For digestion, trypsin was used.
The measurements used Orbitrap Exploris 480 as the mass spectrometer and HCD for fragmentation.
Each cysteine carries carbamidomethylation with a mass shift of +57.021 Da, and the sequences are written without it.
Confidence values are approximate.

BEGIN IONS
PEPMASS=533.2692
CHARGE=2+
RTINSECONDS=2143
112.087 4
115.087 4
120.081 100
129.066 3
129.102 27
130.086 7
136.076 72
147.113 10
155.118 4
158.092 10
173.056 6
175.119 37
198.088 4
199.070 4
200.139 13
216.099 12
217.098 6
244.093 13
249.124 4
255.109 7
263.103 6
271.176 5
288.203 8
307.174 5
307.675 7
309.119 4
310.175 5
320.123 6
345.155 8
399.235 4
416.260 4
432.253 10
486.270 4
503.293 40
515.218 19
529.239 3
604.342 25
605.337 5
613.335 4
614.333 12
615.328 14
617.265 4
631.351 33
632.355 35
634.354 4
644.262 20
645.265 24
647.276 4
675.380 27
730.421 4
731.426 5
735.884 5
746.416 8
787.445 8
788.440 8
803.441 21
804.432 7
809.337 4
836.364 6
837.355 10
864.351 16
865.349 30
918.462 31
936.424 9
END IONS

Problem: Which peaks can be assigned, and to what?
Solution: 175.12 y1, 288.20 y2, 432.25 y4, 503.29 y5, 604.34 y6, 675.38 y7, 746.42 y8, 803.44 y9, 918.46 y10, 263.10 b2, 320.12 b3, 158.09 y1-NH3, 271.18 y2-NH3, 486.27 y5-NH3, 198.09 internal-AGS-H2O, 216.10 internal-AGS, 244.09 internal-N[+0.9840]GA, 112.09 imm R-NH3, 120.08 imm F

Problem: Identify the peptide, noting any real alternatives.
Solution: FN[+0.9840]GAATAGSIR
Posterior probability: 99%
Other candidates: none in contention

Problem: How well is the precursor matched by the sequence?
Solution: A theoretical m/z of 533.2698 puts the error at -1.1 ppm.

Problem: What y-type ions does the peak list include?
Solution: y1, y2, y4, y5, y6, y7, y8, y9 and y10.

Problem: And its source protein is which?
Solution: Large extracellular alpha-helicalprotein (Rmet_3531, Q1LHH3), residues 153 to 163.